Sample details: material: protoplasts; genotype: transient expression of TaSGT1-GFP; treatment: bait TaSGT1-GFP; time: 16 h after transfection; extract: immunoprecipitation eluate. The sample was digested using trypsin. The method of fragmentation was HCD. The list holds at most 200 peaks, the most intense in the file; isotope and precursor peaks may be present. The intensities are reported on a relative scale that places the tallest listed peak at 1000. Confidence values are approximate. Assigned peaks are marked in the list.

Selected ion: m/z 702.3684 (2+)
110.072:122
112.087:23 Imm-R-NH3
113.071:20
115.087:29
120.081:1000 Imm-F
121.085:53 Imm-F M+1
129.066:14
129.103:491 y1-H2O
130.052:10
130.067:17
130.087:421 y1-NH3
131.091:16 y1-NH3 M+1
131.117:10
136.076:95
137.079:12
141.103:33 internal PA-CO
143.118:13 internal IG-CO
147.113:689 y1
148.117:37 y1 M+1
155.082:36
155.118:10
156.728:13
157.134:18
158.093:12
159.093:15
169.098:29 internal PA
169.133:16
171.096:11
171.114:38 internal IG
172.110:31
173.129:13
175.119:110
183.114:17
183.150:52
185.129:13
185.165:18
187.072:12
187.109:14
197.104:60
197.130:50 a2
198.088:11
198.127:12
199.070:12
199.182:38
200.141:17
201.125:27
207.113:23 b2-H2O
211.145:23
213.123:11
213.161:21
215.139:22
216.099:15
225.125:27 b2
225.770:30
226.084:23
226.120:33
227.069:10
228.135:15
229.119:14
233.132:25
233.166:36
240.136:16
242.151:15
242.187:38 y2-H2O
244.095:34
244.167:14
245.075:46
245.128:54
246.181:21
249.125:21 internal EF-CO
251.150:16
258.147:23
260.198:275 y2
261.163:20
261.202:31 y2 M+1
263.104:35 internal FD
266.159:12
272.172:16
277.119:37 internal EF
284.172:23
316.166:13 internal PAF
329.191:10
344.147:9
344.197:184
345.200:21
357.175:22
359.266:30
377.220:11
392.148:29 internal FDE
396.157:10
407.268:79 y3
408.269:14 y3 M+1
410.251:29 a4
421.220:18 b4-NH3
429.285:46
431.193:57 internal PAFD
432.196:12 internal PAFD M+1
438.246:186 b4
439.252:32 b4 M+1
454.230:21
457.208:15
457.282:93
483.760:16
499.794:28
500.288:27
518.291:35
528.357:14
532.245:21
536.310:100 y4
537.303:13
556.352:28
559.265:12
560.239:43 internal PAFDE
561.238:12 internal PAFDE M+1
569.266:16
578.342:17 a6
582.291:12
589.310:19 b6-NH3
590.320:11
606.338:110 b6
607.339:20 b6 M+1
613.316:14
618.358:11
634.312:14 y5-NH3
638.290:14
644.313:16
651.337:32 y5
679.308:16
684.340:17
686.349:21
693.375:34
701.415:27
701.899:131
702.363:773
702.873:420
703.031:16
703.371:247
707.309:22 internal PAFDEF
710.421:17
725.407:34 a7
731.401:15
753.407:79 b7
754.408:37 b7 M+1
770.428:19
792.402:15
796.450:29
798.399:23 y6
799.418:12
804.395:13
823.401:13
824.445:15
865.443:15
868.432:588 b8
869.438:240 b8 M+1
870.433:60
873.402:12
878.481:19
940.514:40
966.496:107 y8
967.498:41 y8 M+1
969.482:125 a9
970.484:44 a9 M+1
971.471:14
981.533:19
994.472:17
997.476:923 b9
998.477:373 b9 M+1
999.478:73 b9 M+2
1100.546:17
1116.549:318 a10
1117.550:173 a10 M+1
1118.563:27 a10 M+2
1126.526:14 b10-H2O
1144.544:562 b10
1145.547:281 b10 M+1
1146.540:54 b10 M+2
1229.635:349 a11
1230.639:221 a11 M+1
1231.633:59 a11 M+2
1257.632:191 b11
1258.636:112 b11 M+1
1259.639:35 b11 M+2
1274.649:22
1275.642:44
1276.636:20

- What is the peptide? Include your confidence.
  (-17.03)-QIGRPAFDEFLK (near certain, 99%)
Another precursor seems to contribute: QDLPGALDDAAVTEALELHK (3+), giving 244.095 is b2, 284.172 is y2, 454.230 is b4, 582.291 is b6, 710.421 is y6, 940.514 is y8